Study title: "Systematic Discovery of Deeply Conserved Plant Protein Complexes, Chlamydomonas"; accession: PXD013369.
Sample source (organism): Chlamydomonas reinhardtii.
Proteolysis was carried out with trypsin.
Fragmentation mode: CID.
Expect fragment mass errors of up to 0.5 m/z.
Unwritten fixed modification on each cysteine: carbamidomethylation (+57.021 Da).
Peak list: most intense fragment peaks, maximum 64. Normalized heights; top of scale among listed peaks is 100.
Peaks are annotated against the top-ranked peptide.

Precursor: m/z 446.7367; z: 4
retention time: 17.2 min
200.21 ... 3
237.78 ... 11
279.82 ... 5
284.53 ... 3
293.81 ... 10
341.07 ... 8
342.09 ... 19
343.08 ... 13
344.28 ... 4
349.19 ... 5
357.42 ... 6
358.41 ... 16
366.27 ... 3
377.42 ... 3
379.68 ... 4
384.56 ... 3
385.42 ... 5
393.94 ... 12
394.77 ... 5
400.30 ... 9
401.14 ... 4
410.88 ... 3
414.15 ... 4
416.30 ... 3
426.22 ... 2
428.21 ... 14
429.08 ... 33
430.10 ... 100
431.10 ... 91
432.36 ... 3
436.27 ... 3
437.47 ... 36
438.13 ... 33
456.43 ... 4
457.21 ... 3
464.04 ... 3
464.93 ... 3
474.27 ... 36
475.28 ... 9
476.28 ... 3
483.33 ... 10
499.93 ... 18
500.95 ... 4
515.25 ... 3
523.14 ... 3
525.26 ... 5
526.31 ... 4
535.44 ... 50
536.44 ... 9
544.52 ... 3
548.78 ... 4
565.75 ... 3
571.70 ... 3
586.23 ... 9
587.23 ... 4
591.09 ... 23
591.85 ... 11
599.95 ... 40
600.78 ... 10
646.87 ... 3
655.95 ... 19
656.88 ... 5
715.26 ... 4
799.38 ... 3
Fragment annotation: y4 474.27 | y4++ 237.78 | y7 799.38 | y9++ 499.93 | y10++ 535.44 | y11++ 599.95 | b2 200.21 | b6 586.23 | b6++ 293.81 | b7 715.26 | b7++ 358.41 | b8++ 393.94 | b9++ 429.08 | b13++ 655.95 | y11-H2O++ or b12++ 591.09 | y4 iso1 475.28 | b6 iso1 587.23
Suggested sequence: AKEAGEEAAKPVEPVMK, probability 99%
Calculated mass: 1782.9186 Da
Share of listed intensity explained: 38%
Bond coverage: 7 of 16
From protein: Heat shock protein 90C (HSP90C, Q66T67)
Location: 312-328
Measured neutral mass: 1782.918 Da